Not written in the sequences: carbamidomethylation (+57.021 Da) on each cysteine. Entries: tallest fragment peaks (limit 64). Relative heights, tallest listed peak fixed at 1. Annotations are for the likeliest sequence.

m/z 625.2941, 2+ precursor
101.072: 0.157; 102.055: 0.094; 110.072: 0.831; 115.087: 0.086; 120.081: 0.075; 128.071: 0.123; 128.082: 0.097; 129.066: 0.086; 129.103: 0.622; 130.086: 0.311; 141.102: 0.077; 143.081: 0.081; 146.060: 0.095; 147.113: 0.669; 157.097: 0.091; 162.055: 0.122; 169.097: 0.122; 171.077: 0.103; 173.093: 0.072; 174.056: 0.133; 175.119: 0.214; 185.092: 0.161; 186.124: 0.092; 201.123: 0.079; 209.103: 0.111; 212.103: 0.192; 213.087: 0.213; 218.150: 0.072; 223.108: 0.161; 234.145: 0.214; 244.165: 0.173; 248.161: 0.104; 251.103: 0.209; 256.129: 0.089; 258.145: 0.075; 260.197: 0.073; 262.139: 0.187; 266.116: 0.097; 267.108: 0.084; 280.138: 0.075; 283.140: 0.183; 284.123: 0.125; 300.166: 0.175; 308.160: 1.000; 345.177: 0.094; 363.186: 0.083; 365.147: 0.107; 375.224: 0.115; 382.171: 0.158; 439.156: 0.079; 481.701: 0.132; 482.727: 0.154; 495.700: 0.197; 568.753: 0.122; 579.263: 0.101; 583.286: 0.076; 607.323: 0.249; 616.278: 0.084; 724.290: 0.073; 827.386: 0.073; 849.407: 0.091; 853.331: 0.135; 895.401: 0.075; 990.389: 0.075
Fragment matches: 102.055 [imm(E)] | 110.072 [imm(H)] | 129.103 [y(1)-H2O] | 130.086 [y(1)-NH3] | 147.113 [y(1)] | 258.145 [a(3)] | 260.197 [y(2)] | 439.156 [int. DHDA] | 482.727 [y(8)++] | 495.700 [b(9)++] | 568.753 [y(10)++] | 724.290 [b(7)] | 827.386 [y(7)] | 853.331 [b(8)] | 990.389 [b(9)]
Proposed sequence: IGDHDADEHIK (prob. 0.99)
Calculated monoisotopic mass: 1248.5735 Da
Explained intensity: 34%
Protein match: Phospholipid/glycerol acyltransferase domain-containing protein (acl-5, Q21812)
Neutral mass: 1248.574 Da

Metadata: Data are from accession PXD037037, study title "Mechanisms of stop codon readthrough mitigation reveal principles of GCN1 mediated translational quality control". Species in the dataset: Caenorhabditis elegans and Homo sapiens. The enzyme used for digestion was trypsin. The fragmentation method was HCD, and the measurements were made on Q Exactive HF.